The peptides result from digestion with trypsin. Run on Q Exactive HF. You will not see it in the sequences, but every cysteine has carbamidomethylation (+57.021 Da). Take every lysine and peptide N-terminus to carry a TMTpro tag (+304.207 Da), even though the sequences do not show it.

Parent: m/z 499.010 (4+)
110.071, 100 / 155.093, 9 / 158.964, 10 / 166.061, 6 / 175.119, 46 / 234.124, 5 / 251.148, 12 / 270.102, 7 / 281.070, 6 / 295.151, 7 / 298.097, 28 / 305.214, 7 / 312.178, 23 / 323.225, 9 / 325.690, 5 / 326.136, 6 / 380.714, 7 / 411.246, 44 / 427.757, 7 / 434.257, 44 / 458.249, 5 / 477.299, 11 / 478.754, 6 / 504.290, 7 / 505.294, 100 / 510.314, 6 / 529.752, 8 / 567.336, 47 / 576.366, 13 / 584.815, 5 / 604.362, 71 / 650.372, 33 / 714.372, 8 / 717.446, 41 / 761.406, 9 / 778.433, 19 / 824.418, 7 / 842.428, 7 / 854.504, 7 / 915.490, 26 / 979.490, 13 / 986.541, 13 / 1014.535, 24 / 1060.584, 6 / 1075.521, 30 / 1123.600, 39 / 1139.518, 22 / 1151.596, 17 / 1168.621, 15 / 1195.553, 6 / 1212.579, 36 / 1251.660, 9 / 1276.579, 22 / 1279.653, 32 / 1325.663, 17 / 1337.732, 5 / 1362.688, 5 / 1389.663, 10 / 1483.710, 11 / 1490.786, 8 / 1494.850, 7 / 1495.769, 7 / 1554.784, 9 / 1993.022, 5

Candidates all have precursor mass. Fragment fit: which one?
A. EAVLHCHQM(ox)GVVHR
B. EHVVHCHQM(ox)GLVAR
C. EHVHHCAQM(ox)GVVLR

Chosen: A (EAVLHCHQM(ox)GVVHR). Matches among the b and y ions: 21 for A, 2 for B and 2 for C.

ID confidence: near certain
Fragment matches: 110.07 immonium H, 505.29 b2+, 604.36 b3+, 567.34 y5+, 175.12 y1+, 434.26 b1+, 411.25 y3+, 717.45 b4+, 1123.60 a7+, 1212.58 y10-CH4SO+, 650.37 y6-CH4SO+, 1279.65 b8+, 1075.52 y9-CH4SO+, 298.10 int(HC), 915.49 y8-CH4SO+, 1014.54 b6+, 312.18 y2+, 1276.58 y10+, 1139.52 y9+, 778.43 y7-CH4SO+, 1325.66 y11-CH4SO+, 1151.60 b7+, 979.49 y8+, 986.54 a6+, 576.37 a3+, 251.15 int(LH), 1483.71 b10+, 477.30 a2+, 1389.66 y11+, 1251.66 a8+, 714.37 y6+, 270.10 int(HC-CO), 854.50 b5+, 842.43 y7+, 427.76 b5++, 1495.77 y13-CH4SO+, 295.15 y2-NH3+, 305.21 whole tag, 510.31 y4+, 1993.02 precursor+, 1362.69 b9-CH4SO+